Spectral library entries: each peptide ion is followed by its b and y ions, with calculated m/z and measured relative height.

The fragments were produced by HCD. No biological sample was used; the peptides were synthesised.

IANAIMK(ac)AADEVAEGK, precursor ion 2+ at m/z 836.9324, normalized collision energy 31
147.113 / 7.0 y1, 185.128 / 19.0 b2, 204.134 / 22.0 y2, 299.171 / 69.0 b3,
333.177 / 10.0 y3, 370.208 / 73.0 b4, 404.214 / 31.0 y4, 483.293 / 11.0 b5,
503.282 / 13.0 y5, 530.269 / 3.0 y10(2+), 595.790 / 4.0 y11(2+), 632.325 / 21.0 y6,
747.352 / 21.0 y7, 784.439 / 3.0 b7, 818.389 / 41.0 y8, 889.426 / 70.0 y9,
1059.532 / 52.0 y10, 1190.572 / 100.0 y11, 1303.656 / 36.0 y12, 1374.693 / 13.0 y13,
1488.736 / 3.0 y14

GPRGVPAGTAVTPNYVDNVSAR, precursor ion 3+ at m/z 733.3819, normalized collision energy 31
155.081 / 2.0 b2, 175.119 / 7.0 y1, 246.156 / 2.0 y2, 318.185 / 3.0 b7(2+),
333.188 / 8.0 y3, 346.696 / 3.0 b8(2+), 397.219 / 21.0 b9(2+), 432.257 / 4.0 y4,
432.738 / 44.0 b10(2+), 467.272 / 9.0 b5, 482.272 / 13.0 b11(2+), 532.796 / 26.0 b12(2+),
546.299 / 18.0 y5, 567.781 / 38.0 y10(2+), 618.304 / 15.0 y11(2+), 635.362 / 4.0 b7,
661.326 / 23.0 y6, 692.384 / 5.0 b8, 719.875 / 3.0 b15(2+), 760.395 / 24.0 y7,
793.432 / 10.0 b9, 864.469 / 38.0 b10, 923.458 / 18.0 y8, 963.537 / 16.0 b11,
1037.501 / 14.0 y9, 1064.585 / 25.0 b12, 1134.554 / 100.0 y10, 1235.601 / 26.0 y11,
1334.670 / 4.0 y12

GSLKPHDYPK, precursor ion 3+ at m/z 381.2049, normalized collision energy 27
145.061 / 28.0 b2, 147.113 / 22.0 y1, 244.166 / 56.0 y2, 330.161 / 12.0 y5(2+),
368.193 / 58.0 b7(2+), 378.687 / 56.0 y6(2+), 407.229 / 34.0 y3, 442.735 / 54.0 y7(2+),
449.725 / 26.0 b8(2+), 499.277 / 24.0 y8(2+), 522.256 / 30.0 y4, 659.315 / 14.0 y5,
756.367 / 100.0 y6, 898.442 / 10.0 b8

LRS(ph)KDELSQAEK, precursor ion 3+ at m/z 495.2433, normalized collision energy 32
147.113 / 30.0 y1, 270.192 / 8.0 b2, 276.155 / 9.0 y2, 281.645 / 2.0 y5(2+),
338.187 / 5.0 y6(2+), 340.660 / 7.0 b5(2+), 347.193 / 39.0 y3, 405.181 / 8.0 b6(2+),
437.191 / 2.0 b3, 461.723 / 7.0 b7(2+), 475.251 / 13.0 y4, 505.239 / 3.0 b8(2+),
524.269 / 3.0 y9(2+), 562.283 / 100.0 y5, 565.286 / 4.0 b4, 569.269 / 3.0 b9(2+),
604.787 / 5.0 b10(2+), 669.308 / 1.0 b11(2+), 675.367 / 36.0 y6, 680.313 / 4.0 b5,
685.819 / 2.0 y11(2+), 804.410 / 16.0 y7, 809.355 / 9.0 b6, 919.437 / 4.0 y8,
922.439 / 2.0 b7

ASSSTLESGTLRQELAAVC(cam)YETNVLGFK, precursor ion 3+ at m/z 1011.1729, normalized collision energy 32
147.113 / 21.0 y1, 159.076 / 15.0 b2, 246.108 / 5.0 b3, 294.181 / 18.0 y2,
351.203 / 65.0 y3, 434.188 / 7.0 b5, 464.287 / 52.0 y4, 547.272 / 7.0 b6,
563.355 / 16.0 y5, 615.795 / 13.0 y10(2+), 659.833 / 4.0 b13(2+), 676.315 / 7.0 b7,
677.398 / 20.0 y6, 724.355 / 21.0 b14(2+), 778.446 / 45.0 y7, 780.897 / 13.0 b15(2+),
816.415 / 19.0 b16(2+), 851.934 / 7.0 b17(2+), 907.488 / 42.0 y8, 921.416 / 3.0 b10,
999.509 / 12.0 y17(2+), 1070.552 / 60.0 y9, 1106.575 / 4.0 y19(2+), 1135.086 / 17.0 y20(2+),
1178.602 / 46.0 y21(2+), 1190.601 / 10.0 b12, 1230.582 / 100.0 y10, 1243.123 / 57.0 y22(2+),
1299.665 / 33.0 y23(2+), 1329.651 / 29.0 y11, 1350.189 / 17.0 y24(2+), 1393.705 / 8.0 y25(2+),
1400.688 / 29.0 y12, 1437.221 / 8.0 y26(2+), 1447.702 / 16.0 b14, 1471.725 / 15.0 y13,
1560.786 / 5.0 b15, 1631.823 / 13.0 b16, 1702.861 / 14.0 b17, 1801.929 / 9.0 b18

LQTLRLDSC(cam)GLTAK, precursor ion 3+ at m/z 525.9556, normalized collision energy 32
147.113 / 13.0 y1, 218.150 / 11.0 y2, 242.150 / 13.0 b2, 319.198 / 9.0 y3,
343.198 / 1.0 b3, 432.282 / 1.0 y4, 489.303 / 5.0 y5, 560.793 / 3.0 y10(2+),
612.383 / 1.0 b5, 617.335 / 10.0 y11(2+), 649.334 / 3.0 y6, 667.858 / 100.0 y12(2+),
679.858 / 2.0 b12(2+), 715.377 / 1.0 b13(2+), 731.888 / 34.0 y13(2+), 736.366 / 6.0 y7,
851.393 / 2.0 y8, 964.477 / 2.0 y9, 1144.578 / 2.0 b10

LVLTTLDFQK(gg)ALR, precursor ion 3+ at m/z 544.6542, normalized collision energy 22
175.119 / 2.0 y1, 213.160 / 25.0 b2, 288.203 / 1.0 y2, 326.244 / 3.0 b3,
359.240 / 2.0 y3, 438.756 / 2.0 y6(2+), 496.270 / 2.0 y7(2+), 552.812 / 3.0 y8(2+),
601.378 / 2.0 y4, 603.336 / 9.0 y9(2+), 653.859 / 21.0 y10(2+), 710.401 / 100.0 y11(2+),
729.437 / 1.0 y5, 759.936 / 7.0 y12(2+), 876.505 / 1.0 y6, 991.532 / 3.0 y7

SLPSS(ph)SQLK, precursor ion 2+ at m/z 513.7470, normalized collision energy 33
147.113 / 17.0 y1, 201.123 / 20.0 b2, 260.197 / 4.0 y2, 388.255 / 6.0 y3,
413.689 / 100.0 y7(2+), 642.286 / 3.0 y5, 729.318 / 21.0 y6, 826.371 / 36.0 y7

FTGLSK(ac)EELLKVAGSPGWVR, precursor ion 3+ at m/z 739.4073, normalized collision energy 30
175.119 / 3.0 y1, 249.123 / 24.0 b2, 306.145 / 11.0 b3, 307.674 / 2.0 y5(2+),
419.229 / 2.0 b4, 528.801 / 6.0 y10(2+), 585.343 / 3.0 y11(2+), 614.341 / 18.0 y5,
641.885 / 2.0 y12(2+), 701.373 / 6.0 y6, 706.406 / 3.0 y13(2+), 758.394 / 37.0 y7,
770.928 / 12.0 y14(2+), 805.409 / 3.0 b7, 829.432 / 44.0 y8, 855.981 / 14.0 y15(2+),
899.497 / 74.0 y16(2+), 928.500 / 30.0 y9, 956.039 / 9.0 y17(2+), 984.549 / 100.0 y18(2+),
1021.552 / 5.0 b19(2+), 1035.073 / 27.0 y19(2+), 1056.595 / 14.0 y10, 1169.679 / 6.0 y11

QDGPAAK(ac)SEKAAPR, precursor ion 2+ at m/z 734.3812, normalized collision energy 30
244.093 / 5.0 b2, 272.172 / 13.0 y2, 301.114 / 3.0 b3, 343.209 / 9.0 y3,
414.246 / 12.0 y4, 464.764 / 5.0 y8(2+), 500.283 / 7.0 y9(2+), 540.241 / 2.0 b6,
542.341 / 11.0 y5, 584.328 / 21.0 y11(2+), 612.838 / 100.0 y12(2+), 670.352 / 13.0 y13(2+),
671.383 / 7.0 y6, 710.347 / 3.0 b7, 758.416 / 34.0 y7, 928.521 / 28.0 y8,
999.558 / 22.0 y9, 1070.595 / 6.0 y10, 1167.648 / 8.0 y11, 1196.591 / 3.0 b12,
1224.670 / 9.0 y12

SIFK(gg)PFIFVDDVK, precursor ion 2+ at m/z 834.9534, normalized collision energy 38
147.113 / 15.0 y1, 201.123 / 29.0 b2, 246.181 / 20.0 y2, 348.192 / 6.0 b3,
361.208 / 7.0 y3, 476.235 / 20.0 y4, 575.304 / 20.0 y5, 661.361 / 6.0 y10(2+),
722.372 / 33.0 y6, 835.456 / 18.0 y7, 982.524 / 10.0 y8, 1079.577 / 100.0 y9,
1321.715 / 5.0 y10, 1468.783 / 3.0 y11

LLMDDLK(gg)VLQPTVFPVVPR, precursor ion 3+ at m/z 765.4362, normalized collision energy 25
175.119 / 1.0 y1, 227.175 / 44.0 b2, 272.172 / 13.0 y2, 284.184 / 11.0 y5(2+),
357.719 / 8.0 y6(2+), 358.216 / 8.0 b3, 371.240 / 4.0 y3, 470.309 / 3.0 y4,
473.243 / 4.0 b4, 506.303 / 63.0 y9(2+), 521.784 / 3.0 b8(2+), 567.361 / 79.0 y5,
570.332 / 8.0 y10(2+), 578.326 / 5.0 b9(2+), 588.270 / 7.0 b5, 642.355 / 9.0 b10(2+),
701.354 / 9.0 b6, 714.430 / 52.0 y6, 741.405 / 3.0 b12(2+), 790.939 / 2.0 b13(2+),
797.477 / 5.0 y13(2+), 813.498 / 18.0 y7, 854.019 / 2.0 y14(2+), 911.533 / 2.0 y15(2+),
914.546 / 10.0 y8, 943.492 / 10.0 b7, 969.046 / 4.0 y16(2+), 1011.599 / 100.0 y9,
1034.567 / 10.0 y17(2+), 1042.560 / 16.0 b8, 1139.657 / 9.0 y10, 1155.644 / 12.0 b9,
1252.741 / 5.0 y11, 1283.703 / 16.0 b10, 1351.810 / 3.0 y12

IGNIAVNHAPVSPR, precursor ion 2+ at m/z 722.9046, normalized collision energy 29
171.113 / 5.0 b2, 175.119 / 7.0 y1, 272.172 / 15.0 y2, 285.156 / 65.0 b3,
359.204 / 14.0 y3, 382.214 / 5.0 y7(2+), 398.240 / 14.0 b4, 439.236 / 8.0 y8(2+),
458.272 / 3.0 y4, 469.277 / 17.0 b5, 488.770 / 8.0 y9(2+), 524.288 / 28.0 y10(2+),
555.325 / 100.0 y5, 568.345 / 9.0 b6, 580.830 / 21.0 y11(2+), 626.362 / 57.0 y6,
637.852 / 19.0 y12(2+), 666.363 / 35.0 y13(2+), 682.388 / 5.0 b7, 763.421 / 45.0 y7,
819.447 / 18.0 b8, 877.464 / 79.0 y8, 890.484 / 32.0 b9, 976.532 / 50.0 y9,
987.537 / 3.0 b10, 1047.569 / 59.0 y10, 1086.605 / 5.0 b11, 1160.653 / 5.0 y11,
1173.637 / 4.0 b12, 1331.718 / 1.0 y13

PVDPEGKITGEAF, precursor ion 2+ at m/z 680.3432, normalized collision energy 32
166.086 / 26.0 y1, 197.128 / 44.0 b2, 237.123 / 19.0 y2, 312.155 / 100.0 b3,
409.208 / 1.0 b4, 524.235 / 2.0 y5, 524.769 / 8.0 y10(2+), 538.251 / 5.0 b5,
562.285 / 3.0 b11(2+), 595.272 / 3.0 b6, 597.804 / 4.0 b12(2+), 637.319 / 2.0 y6,
723.367 / 6.0 b7, 765.414 / 2.0 y7, 822.436 / 9.0 y8, 836.451 / 3.0 b8,
937.499 / 2.0 b9, 951.478 / 3.0 y9, 1048.531 / 34.0 y10, 1123.563 / 3.0 b11,
1163.558 / 14.0 y11, 1194.600 / 2.0 b12, 1262.626 / 3.0 y12